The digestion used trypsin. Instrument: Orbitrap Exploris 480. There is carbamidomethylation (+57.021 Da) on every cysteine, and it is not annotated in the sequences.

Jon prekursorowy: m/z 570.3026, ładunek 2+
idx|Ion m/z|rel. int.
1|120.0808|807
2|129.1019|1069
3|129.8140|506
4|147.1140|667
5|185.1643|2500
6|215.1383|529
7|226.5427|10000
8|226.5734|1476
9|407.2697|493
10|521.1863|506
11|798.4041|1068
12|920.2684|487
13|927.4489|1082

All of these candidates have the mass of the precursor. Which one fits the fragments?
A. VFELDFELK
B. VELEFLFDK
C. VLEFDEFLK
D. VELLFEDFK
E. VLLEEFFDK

C (VLEFDEFLK). b and y ions with a match: 1 for A, 2 for B, 4 for C, 2 for D and 2 for E.

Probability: 99%
Peak labels: 147.1140 y1; 407.2697 y3; 798.4041 y6; 927.4489 y7; 129.1019 y1-H2O; 185.1643 a2; 521.1863 internal-EFDE; 120.0808 imm F